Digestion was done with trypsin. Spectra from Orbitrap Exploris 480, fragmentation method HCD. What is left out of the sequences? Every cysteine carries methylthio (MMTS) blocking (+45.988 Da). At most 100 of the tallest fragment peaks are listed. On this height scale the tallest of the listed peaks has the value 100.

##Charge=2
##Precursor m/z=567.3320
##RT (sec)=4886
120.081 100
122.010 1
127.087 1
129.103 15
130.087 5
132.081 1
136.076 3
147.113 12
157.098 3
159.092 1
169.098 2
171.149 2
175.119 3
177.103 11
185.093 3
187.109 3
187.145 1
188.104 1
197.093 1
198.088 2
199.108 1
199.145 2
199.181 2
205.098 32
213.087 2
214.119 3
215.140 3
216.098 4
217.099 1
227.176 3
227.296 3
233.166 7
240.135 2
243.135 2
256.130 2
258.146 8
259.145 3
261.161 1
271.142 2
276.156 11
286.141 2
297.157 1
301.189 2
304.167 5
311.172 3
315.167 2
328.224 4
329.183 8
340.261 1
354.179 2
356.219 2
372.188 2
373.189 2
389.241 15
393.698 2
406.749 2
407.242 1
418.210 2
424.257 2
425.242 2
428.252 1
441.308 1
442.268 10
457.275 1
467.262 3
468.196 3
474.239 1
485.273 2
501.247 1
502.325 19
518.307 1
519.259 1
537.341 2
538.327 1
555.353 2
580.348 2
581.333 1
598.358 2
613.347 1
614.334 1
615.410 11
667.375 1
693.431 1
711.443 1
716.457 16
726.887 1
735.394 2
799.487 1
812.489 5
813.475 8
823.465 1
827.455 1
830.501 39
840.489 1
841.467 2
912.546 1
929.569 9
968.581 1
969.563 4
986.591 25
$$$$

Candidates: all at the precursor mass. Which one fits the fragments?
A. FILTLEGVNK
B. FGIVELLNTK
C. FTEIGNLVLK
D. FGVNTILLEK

FGVNTILLEK, candidate D. Matches among the b and y ions: 3 for A, 4 for B, 2 for C and 13 for D.

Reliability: 99%
Assigned peaks: y1+ at 147.113, y2+ at 276.156, y3+ at 389.241, y4+ at 502.325, y5+ at 615.410, y6+ at 716.457, y7+ at 830.501, y8+ at 929.569, y9+ at 986.591, b2+ at 205.098, b3+ at 304.167, b4+ at 418.210, b5+ at 519.259, y1-H2O+ at 129.103, y1-NH3+ at 130.087, y2-H2O+ at 258.146, y7-H2O+ at 812.489, y7-NH3+ at 813.475, y7-H2O++ at 406.749, y7-NH3++ at 407.242, y8-NH3+ at 912.546, y9-H2O+ at 968.581, y9-NH3+ at 969.563, b5-H2O+ at 501.247, b6-H2O+ at 614.334, a2+ at 177.103, GV internal at 157.098, TI-CO internal at 187.145, NT-CO internal at 188.104, NT-H2O internal at 198.088, IL-CO internal at 199.181, VN internal at 214.119, TI internal at 215.140, NT internal at 216.098, IL internal at 227.176, LE internal at 243.135, GVN internal at 271.142, VNT-H2O internal at 297.157, NTI-H2O internal at 311.172, VNT internal at 315.167, TIL internal at 328.224, NTI internal at 329.183, ILL internal at 340.261, LLE internal at 356.219, GVNT internal at 372.188, VNTI internal at 428.252, TILL internal at 441.308, NTIL internal at 442.268, imm(F) at 120.081